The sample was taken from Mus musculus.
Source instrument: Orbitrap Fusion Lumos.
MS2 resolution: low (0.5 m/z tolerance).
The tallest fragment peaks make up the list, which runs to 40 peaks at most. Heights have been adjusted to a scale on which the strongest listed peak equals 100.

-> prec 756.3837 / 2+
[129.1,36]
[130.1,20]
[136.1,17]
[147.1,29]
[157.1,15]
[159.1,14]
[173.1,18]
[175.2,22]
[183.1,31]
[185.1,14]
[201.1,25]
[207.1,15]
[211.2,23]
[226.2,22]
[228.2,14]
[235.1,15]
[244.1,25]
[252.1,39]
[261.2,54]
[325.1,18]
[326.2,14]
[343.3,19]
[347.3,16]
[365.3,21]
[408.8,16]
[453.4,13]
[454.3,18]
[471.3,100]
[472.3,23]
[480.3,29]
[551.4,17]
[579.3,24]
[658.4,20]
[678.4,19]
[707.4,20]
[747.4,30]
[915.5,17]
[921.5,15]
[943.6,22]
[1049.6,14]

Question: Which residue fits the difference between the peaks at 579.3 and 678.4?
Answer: The distance between the peaks is 99.1, which fits the residue mass of valine (V), 99.1.

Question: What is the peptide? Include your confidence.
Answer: HNLDVVS(ph)PVPINK - 99%

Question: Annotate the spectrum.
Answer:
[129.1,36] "y1-H2O"
[130.1,20] "?"
[136.1,17] "?"
[147.1,29] "y1"
[157.1,15] "?"
[159.1,14] "?"
[173.1,18] "?"
[175.2,22] "?"
[183.1,31] "?"
[185.1,14] "?"
[201.1,25] "?"
[207.1,15] "?"
[211.2,23] "?"
[226.2,22] "?"
[228.2,14] "?"
[235.1,15] "b2-NH3"
[244.1,25] "y2-NH3"
[252.1,39] "b2"
[261.2,54] "y2"
[325.1,18] "?"
[326.2,14] "?"
[343.3,19] "?"
[347.3,16] "b3-H2O"
[365.3,21] "b3"
[408.8,16] "?"
[453.4,13] "y4-H2O"
[454.3,18] "y4-NH3"
[471.3,100] "y4"
[472.3,23] "y4 M+1"
[480.3,29] "b4"
[551.4,17] "a5"
[579.3,24] "b5"
[658.4,20] "?"
[678.4,19] "b6"
[707.4,20] "precursor-H3PO4 2+"
[747.4,30] "?"
[915.5,17] "y8-H2O"
[921.5,15] "?"
[943.6,22] "b9-H3PO4"
[1049.6,14] "y10-H3PO4"